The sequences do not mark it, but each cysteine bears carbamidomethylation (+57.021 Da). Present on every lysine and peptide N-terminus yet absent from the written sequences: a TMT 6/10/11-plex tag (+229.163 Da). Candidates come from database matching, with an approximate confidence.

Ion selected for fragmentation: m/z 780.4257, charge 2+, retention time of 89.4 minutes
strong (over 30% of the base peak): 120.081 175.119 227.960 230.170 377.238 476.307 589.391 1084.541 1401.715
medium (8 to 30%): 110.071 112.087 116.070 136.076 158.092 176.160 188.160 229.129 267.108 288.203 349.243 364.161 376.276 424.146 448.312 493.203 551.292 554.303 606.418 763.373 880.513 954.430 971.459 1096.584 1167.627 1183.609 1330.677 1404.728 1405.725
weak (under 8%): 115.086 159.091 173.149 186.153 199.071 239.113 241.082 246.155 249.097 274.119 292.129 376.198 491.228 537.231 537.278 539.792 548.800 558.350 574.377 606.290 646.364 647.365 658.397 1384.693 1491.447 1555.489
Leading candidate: FVIW[+3.9949]TESAFAR
Estimated probability: 90%
Molecular formula: C71[13C]4H111N16[15N]O19
Bonds covered: 9 of 10
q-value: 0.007
Source protein: Large ribosomal subunit protein uL4 (RpL4, P09180)
Protein's organism: Drosophila melanogaster
Residues whose order the peaks leave open: W4-T5
Peak identities: 112.087 is Imm-R-NH3; 120.081 is Imm-F; 158.092 is y1-NH3; 159.091 is Imm-W; 175.119 is y1; 229.129 is y2-NH3; 230.170 is whole tag; 246.155 is y2; 274.119 is internal-W[+3.9949]T-H2O; 292.129 is internal-W[+3.9949]T; 349.243 is a1; 376.198 is y3-NH3; 377.238 is b1; 448.312 is a2; 476.307 is b2; 551.292 is y5; 589.391 is b3; 763.373 is y7-H2O; 880.513 is b5; 954.430 is y8-NH3; 971.459 is y8; 1084.541 is y9; 1096.584 is b7; 1167.627 is b8; 1183.609 is y10

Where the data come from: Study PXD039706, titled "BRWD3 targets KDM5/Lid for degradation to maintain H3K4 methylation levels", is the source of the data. Organism(s): Drosophila melanogaster. The study asks how the Cul4-DDB1 substrate receptor BRWD3 controls H3K4 methylation in Drosophila. Anti-HA immunoprecipitates from embryos expressing BRWD3-HA and from Oregon-R control embryos (three biological replicates each) were TMT-labelled, pooled and analysed together to find BRWD3 interactors. The sample: material: embryos; time: 18-24 h after egg laying; extract: anti-HA immunoprecipitation; mixed conditions: BRWD3-HA IP and Oregon-R control IP, 3 replicates each. Digest: trypsin. The mass spectrometer used was Orbitrap Fusion, with HCD as the fragmentation method.